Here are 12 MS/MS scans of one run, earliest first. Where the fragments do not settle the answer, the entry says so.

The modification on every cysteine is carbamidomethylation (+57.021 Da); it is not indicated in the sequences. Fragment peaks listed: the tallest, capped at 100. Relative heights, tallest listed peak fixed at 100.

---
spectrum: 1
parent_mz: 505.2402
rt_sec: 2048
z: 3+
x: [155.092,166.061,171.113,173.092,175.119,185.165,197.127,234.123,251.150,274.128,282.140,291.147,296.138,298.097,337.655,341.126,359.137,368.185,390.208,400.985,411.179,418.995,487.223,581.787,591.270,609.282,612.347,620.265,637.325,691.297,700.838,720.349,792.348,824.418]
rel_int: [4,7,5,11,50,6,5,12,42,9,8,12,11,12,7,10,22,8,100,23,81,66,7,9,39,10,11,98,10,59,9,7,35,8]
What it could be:
1. LHCPTLTADN[Deamidated]SQR	good
Calculated monoisotopic mass: 1512.6991 Da
Matched intensity: 72%
Peaks accounted for: 173.09 [TA internal] | 175.12 [y1] | 251.15 [b2] | 296.14 [b5-H2O++] | 298.10 [HC internal] | 341.13 [CPT-H2O internal] | 359.14 [CPT internal] | 390.21 [y3] | 411.18 [b3] | 487.22 [y4-H2O] | 591.27 [b5-H2O] | 609.28 [b5] | 620.27 [y5] | 691.30 [y6] | 792.35 [y7]

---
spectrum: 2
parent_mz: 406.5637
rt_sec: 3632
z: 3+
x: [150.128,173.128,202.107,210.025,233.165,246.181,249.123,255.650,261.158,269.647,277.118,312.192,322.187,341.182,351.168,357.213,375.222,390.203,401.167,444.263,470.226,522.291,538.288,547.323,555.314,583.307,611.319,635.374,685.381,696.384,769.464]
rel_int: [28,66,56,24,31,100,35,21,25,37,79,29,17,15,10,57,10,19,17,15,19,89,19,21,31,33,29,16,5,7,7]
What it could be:
1. PKDELIFEVK	firm
Calculated monoisotopic mass: 1216.6703 Da
Matched intensity: 41%
Peaks accounted for: 246.18 [y2] | 341.18 [b3] | 357.21 [y3-H2O] | 375.22 [y3] | 390.20 [IFE internal] | 470.23 [b4] | 522.29 [y4] | 555.31 [a5] | 583.31 [b5] | 635.37 [y5] | 696.38 [b6]

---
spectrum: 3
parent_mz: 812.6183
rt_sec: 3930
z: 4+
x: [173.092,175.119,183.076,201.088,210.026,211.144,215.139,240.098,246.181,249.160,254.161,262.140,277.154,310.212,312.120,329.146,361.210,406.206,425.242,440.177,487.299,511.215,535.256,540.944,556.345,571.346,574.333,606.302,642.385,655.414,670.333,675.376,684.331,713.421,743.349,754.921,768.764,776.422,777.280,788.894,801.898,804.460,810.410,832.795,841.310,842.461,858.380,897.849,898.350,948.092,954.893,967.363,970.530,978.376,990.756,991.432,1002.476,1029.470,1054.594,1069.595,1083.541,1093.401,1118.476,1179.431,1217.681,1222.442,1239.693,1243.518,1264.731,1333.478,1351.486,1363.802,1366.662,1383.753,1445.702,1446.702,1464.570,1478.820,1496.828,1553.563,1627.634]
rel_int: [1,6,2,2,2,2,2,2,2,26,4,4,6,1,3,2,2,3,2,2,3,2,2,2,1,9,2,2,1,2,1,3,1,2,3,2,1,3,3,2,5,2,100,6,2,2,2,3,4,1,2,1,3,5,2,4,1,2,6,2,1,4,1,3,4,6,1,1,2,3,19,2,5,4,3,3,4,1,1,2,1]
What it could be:
1. YLEEDYCRNPDGDPRPWCFTTSPSKR with an M+1 precursor	tentative
2. YLEENYCRN[Deamidated]PDGDPRPWCFTTSPSKR with an M+1 precursor	speculative
3. YLEEN[Deamidated]YCRNPDGDPRPWCFTTSPSKR with an M+1 precursor	speculative
4. YLEENYCRNPDGDPRPWCFTTSPSKR with an M+2 precursor	speculative
Peaks accounted for (best match): 175.12 [y1] | 249.16 [a2] | 254.16 [PR internal] | 277.15 [b2] | 487.30 [y4] | 574.33 [y5] | 675.38 [y6] | 776.42 [y7] | 801.90 [y13-NH3++] | 810.41 [y13++] | 990.76 [y24+++] | 1002.48 [y17++] | 1083.54 [y9] | 1243.52 [b9] | 1366.66 [y11] | 1627.63 [b13]

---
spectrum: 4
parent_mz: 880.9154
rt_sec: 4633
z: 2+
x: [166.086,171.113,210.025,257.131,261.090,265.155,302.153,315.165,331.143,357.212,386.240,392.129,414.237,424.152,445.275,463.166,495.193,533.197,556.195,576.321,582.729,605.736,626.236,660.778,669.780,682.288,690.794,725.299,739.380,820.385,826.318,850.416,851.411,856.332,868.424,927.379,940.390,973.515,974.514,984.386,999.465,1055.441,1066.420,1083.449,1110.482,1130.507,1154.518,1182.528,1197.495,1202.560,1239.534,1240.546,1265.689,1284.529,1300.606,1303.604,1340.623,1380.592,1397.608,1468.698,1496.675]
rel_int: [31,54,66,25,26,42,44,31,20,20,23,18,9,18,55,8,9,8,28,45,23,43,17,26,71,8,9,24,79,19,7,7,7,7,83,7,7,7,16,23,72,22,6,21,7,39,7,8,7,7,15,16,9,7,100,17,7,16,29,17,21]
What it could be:
1. LSNVNQMEHGETGVVF	good
Calculated monoisotopic mass: 1759.8199 Da
Matched intensity: 16%
Peaks accounted for: 166.09 [y1] | 265.16 [y2] | 315.17 [b3] | 386.24 [a4] | 414.24 [b4] | 690.79 [b13-NH3++] | 1110.48 [b10] | 1239.53 [b11] | 1240.55 [b11 13C] | 1380.59 [b13-NH3] | 1397.61 [b13] | 1496.68 [b14]

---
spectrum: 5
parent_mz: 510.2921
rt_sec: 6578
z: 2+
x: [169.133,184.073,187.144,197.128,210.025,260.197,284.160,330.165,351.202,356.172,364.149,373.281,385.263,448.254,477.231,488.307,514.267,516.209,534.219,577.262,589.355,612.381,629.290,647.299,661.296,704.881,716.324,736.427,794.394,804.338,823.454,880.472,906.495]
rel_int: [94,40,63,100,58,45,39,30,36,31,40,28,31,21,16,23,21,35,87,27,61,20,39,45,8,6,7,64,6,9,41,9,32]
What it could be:
1. [Delta:H(2)C(2)]-LGSFTDLLK	good
Calculated monoisotopic mass: 1018.5699 Da
Matched intensity: 57%
Peaks accounted for: 169.13 [a2] | 197.13 [b2] | 260.20 [y2] | 284.16 [b3] | 330.17 [TDL internal] | 364.15 [FTD internal] | 373.28 [y3] | 477.23 [FTDL internal] | 488.31 [y4] | 514.27 [b5-H2O] | 589.36 [y5] | 629.29 [b6-H2O] | 647.30 [b6] | 736.43 [y6] | 823.45 [y7] | 880.47 [y8]

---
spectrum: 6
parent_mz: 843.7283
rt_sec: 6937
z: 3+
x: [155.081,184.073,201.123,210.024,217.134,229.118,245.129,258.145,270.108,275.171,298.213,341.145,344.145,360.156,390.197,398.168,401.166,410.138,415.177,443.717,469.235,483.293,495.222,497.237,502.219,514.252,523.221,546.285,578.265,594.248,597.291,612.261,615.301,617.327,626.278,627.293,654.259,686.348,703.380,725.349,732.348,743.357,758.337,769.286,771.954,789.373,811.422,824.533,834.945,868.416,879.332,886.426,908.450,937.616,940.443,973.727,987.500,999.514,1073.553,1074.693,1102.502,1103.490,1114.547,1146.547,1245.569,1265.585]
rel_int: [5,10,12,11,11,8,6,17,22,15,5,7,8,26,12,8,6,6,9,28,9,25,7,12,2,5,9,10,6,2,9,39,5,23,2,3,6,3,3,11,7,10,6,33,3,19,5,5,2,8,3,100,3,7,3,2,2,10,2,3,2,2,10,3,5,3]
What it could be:
1. VDIDATQPFDYM[Oxidation]DLPGDAGVDQK with an M+3 precursor	good
Calculated monoisotopic mass: 2525.1268 Da
Matched intensity: 64%
Peaks accounted for: 155.08 [PG internal] | 201.12 [DI-CO internal] | 217.13 [PF-CO internal] | 229.12 [DI internal] | 245.13 [PF internal] | 258.15 [y2-NH3] | 270.11 [PGD internal] | 275.17 [y2] | 341.15 [PGDA internal] | 344.15 [DID internal] | 360.16 [PFD internal] | 390.20 [y3] | 398.17 [PGDAG internal] | 443.72 [y9++] | 497.24 [PGDAGV internal] | 514.25 [b5] | 523.22 [PFDY internal] | 546.29 [y5] | 597.29 [b6-H2O] | 615.30 [b6] | 617.33 [y6] | 725.35 [b7-H2O] | 732.35 [y7] | 743.36 [b7] | 789.37 [y8] | 868.42 [y9-H2O] | 886.43 [y9] | 999.51 [y10] | 1102.50 [b10] | 1114.55 [y11] | 1265.59 [b11]

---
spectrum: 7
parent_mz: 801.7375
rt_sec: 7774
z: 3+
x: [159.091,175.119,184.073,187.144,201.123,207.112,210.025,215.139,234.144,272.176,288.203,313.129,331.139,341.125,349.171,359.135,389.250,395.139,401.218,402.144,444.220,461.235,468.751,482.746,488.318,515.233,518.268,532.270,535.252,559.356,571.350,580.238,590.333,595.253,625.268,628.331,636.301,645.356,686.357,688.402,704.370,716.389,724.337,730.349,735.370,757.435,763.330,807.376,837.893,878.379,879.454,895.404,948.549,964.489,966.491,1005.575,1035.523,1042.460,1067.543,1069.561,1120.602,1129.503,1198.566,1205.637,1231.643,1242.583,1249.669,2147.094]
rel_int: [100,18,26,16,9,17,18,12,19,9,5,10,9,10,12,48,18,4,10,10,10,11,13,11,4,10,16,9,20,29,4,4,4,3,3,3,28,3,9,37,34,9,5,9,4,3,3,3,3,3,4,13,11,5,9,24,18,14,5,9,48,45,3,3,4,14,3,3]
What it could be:
1. [Formyl]-LPHLTNPYAVAMTSYALANAEK	good
Calculated monoisotopic mass: 2402.1940 Da
Matched intensity: 18%
Peaks accounted for: 401.22 [b7++] | 461.24 [y4] | 482.75 [b8++] | 518.27 [b9++] | 532.27 [y5] | 590.33 [b5] | 628.33 [y6-NH3] | 645.36 [y6] | 686.36 [b6-H2O] | 704.37 [b6] | 716.39 [y7] | 879.45 [y8] | 964.49 [b8] | 966.49 [y9] | 1035.52 [b9] | 1067.54 [y10] | 1198.57 [y11] | 1205.64 [b11] | 2147.09 [y20-H2O]

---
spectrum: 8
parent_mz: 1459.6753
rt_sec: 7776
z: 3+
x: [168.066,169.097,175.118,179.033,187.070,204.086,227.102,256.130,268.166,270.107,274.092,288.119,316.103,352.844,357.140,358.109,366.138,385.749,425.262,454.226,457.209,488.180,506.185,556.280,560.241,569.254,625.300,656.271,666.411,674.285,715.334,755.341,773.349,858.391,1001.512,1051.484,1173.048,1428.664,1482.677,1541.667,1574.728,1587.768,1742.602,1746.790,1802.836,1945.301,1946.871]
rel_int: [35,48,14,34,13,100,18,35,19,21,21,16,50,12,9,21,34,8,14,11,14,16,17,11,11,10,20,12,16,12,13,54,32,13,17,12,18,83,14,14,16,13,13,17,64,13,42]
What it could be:
1. GETMSPAVPEMVSVSDTLTWQALAQ[Deamidated]CGTPECSSAMLQHLR	fair
2. GETMSPAVPEMVSVSDTLTWQ[Deamidated]ALAQCGTPECSSAMLQHLR	speculative
Too few site-determining ions to place the modification firmly.
Peaks accounted for (best match): 169.10 [PA internal] | 175.12 [y1] | 187.07 [b2] | 227.10 [PE internal] | 256.13 [SPA internal] | 268.17 [PAV internal] | 270.11 [b3-H2O] | 288.12 [b3] | 425.26 [y3] | 457.21 [VPEM internal] | 488.18 [b5-H2O] | 506.19 [b5] | 625.30 [PAVPEM internal] | 656.27 [b7-H2O] | 666.41 [y5] | 674.29 [b7] | 755.34 [b8-H2O] | 773.35 [b8] | 1428.66 [y12] | 1574.73 [y28++] | 1746.79 [y15] | 1802.84 [y32++] | 1946.87 [y17]

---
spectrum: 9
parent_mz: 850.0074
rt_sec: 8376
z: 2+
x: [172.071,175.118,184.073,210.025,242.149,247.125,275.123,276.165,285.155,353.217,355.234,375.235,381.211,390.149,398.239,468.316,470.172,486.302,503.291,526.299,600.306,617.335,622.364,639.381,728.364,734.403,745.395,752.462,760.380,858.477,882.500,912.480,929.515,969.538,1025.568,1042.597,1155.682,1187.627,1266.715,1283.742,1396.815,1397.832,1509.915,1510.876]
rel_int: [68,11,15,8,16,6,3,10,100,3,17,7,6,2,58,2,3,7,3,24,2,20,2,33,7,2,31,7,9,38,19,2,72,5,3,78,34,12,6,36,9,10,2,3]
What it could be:
1. GGLGLLAVKRACLLTR with an M+1 precursor	speculative
2. AAVLLQVLERTELNK with an M+2 precursor	speculative
The fragments do not clearly separate these candidates.
Peaks accounted for (best match): 175.12 [y1] | 276.17 [y2] | 285.16 [b4] | 355.23 [GLLA internal] | 398.24 [b5] | 1283.74 [y11-NH3]

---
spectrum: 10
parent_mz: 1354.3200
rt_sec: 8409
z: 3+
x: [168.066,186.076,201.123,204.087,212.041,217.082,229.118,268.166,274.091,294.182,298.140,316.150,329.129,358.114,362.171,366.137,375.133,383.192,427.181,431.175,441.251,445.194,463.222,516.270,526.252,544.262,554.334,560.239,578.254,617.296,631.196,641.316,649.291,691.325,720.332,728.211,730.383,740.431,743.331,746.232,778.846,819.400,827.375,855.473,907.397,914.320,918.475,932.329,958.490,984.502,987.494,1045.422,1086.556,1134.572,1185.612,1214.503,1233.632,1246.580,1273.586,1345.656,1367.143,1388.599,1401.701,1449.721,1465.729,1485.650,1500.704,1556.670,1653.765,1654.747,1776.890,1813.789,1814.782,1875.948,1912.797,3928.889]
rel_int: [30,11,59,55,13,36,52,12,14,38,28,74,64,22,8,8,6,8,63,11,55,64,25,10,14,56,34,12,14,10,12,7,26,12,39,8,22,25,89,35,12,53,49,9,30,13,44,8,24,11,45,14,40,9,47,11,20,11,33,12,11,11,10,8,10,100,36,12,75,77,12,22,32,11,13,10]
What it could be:
1. FPKDISEVFPGIPDHLDAAVVCPAPDCEEDSVIFFK	good
Calculated monoisotopic mass: 4059.9274 Da
Matched intensity: 47%
Peaks accounted for: 268.17 [PGI internal] | 294.18 [y2] | 298.14 [DIS-H2O internal] | 316.15 [DIS internal] | 329.13 [CPA internal] | 383.19 [GIPD internal] | 431.18 [EDSV internal] | 441.25 [y3] | 445.19 [DISE internal] | 463.22 [SEVF internal] | 554.33 [y4] | 578.25 [PDHLD internal] | 649.29 [PDHLDA internal] | 740.43 [y6] | 743.33 [y12++] | 746.23 [PDCEED internal] | 778.85 [y13++] | 827.38 [y14++] | 855.47 [y7] | 907.40 [y15++] | 984.50 [y8] | 1273.59 [y10] | 1388.60 [y11] | 1485.65 [y12] | 1556.67 [y13] | 1653.77 [y14] | 1813.79 [y15] | 1814.78 [y15 13C]

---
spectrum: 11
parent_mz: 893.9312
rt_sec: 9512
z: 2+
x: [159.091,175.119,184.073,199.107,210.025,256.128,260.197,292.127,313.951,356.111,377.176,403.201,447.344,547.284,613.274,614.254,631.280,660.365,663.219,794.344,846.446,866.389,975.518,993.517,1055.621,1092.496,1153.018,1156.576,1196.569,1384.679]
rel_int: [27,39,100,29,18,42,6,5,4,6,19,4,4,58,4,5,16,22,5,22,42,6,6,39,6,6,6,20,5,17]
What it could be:
1. [Formyl]-IGGFNNYFWIGLSDR	good
Calculated monoisotopic mass: 1785.8475 Da
Matched intensity: 70%
Peaks accounted for: 159.09 [W immonium] | 175.12 [y1] | 199.11 [b2] | 256.13 [b3] | 377.18 [y3] | 403.20 [b4] | 547.28 [y5] | 613.27 [b6-H2O] | 614.25 [b6-NH3] | 631.28 [b6] | 660.37 [y6] | 794.34 [b7] | 846.45 [y7] | 975.52 [y8-H2O] | 993.52 [y8] | 1156.58 [y9] | 1384.68 [y11]

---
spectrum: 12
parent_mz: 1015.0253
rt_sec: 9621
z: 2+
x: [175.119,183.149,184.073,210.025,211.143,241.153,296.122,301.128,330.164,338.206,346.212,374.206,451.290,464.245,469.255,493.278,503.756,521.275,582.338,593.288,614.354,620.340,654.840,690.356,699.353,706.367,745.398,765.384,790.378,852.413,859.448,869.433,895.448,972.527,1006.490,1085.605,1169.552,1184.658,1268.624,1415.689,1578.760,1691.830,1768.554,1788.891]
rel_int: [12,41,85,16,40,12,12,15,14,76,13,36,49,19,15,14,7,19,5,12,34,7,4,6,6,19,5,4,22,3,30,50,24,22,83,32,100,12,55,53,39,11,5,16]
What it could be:
1. [Formyl]-VLPIYFVYHYLETTSR	good
Calculated monoisotopic mass: 2028.0357 Da
Matched intensity: 70%
Peaks accounted for: 175.12 [y1] | 183.15 [LP-CO internal] | 211.14 [LP internal] | 241.15 [b2] | 301.13 [YH internal] | 338.21 [b3] | 374.21 [PIY internal] | 451.29 [b4] | 464.25 [y4] | 503.76 [y8++] | 521.28 [PIYF internal] | 593.29 [y5] | 614.35 [b5] | 620.34 [PIYFV internal] | 706.37 [y6] | 852.41 [y7-NH3] | 869.43 [y7] | 1006.49 [y8] | 1169.55 [y9] | 1268.62 [y10] | 1415.69 [y11] | 1578.76 [y12] | 1691.83 [y13] | 1788.89 [y14]

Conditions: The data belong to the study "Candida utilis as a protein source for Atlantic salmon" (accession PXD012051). Organism(s): Salmo salar. Plasma diluted to 40 µg protein, in-solution trypsin digestion, ZipTip C18 cleanup; nanoLC on 50 cm Acclaim PepMap C18 coupled to Q Exactive, DDA top-10 HCD, label-free MS1 quantification with MaxQuant. Sample conditions: material: blood plasma. The protease here was trypsin. The peptides were measured on Q Exactive.